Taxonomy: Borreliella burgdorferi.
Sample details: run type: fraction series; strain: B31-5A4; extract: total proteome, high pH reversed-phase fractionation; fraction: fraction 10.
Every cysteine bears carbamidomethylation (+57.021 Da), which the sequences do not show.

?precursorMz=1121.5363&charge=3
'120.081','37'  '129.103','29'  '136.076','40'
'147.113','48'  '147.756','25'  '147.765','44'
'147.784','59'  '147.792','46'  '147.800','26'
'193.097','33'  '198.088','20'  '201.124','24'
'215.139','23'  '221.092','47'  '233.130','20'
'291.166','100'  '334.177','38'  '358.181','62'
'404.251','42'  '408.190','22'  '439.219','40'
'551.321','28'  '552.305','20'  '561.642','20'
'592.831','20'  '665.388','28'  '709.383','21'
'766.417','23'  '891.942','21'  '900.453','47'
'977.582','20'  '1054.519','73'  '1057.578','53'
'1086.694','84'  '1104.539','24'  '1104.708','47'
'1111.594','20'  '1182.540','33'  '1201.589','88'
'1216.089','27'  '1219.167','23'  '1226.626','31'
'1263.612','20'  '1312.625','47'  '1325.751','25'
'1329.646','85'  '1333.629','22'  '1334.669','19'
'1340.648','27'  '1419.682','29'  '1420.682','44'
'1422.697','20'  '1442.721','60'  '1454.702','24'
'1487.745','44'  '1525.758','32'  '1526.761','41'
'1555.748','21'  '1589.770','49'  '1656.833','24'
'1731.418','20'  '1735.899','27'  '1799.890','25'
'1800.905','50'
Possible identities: none found
Precursor neutral mass: 3361.587 Da